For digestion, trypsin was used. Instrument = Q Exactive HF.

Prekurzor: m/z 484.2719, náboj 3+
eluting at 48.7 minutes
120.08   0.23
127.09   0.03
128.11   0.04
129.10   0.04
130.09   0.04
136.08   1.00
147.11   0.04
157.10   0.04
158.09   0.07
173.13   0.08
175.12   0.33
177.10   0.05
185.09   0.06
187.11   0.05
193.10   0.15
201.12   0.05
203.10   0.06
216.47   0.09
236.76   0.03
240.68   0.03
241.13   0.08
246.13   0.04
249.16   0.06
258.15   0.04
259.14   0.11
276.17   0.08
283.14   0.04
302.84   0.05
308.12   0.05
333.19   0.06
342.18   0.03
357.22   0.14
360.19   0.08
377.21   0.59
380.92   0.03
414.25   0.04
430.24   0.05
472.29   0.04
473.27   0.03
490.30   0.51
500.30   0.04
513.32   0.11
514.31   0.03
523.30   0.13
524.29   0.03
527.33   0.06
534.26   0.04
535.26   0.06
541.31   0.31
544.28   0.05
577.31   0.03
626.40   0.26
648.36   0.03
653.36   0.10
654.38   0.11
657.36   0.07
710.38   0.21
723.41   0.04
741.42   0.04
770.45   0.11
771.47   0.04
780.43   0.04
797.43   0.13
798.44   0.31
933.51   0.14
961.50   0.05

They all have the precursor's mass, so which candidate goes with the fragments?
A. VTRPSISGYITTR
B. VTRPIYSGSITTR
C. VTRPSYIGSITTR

Option: A; peptide: VTRPSISGYITTR.

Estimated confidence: very high, 99%
Annotation: Imm-Y 136.08 | y3 377.21 | y4 490.30 | y1 175.12 | b5 541.31 | b8 798.44 | a6 626.40 | y6 710.38 | b3 357.22 | a9 933.51 | b5-H2O 523.30 | a8 770.45 | y2-NH3 259.14 | a5 513.32 | b6 654.38 | y5 653.36 | y3-NH3 360.19 | y2 276.17 | a2 173.13 | y1-NH3 158.09 | internal TT 203.10 | internal PS 185.09 | b9 961.50 | b2 201.12 | internal SGY 308.12 | b8-H2O 780.43 | b7 741.42 | b7-H2O 723.41 | internal PS-CO 157.10 | y2-H2O 258.15 | y4-H2O 472.29 | y4-NH3 473.27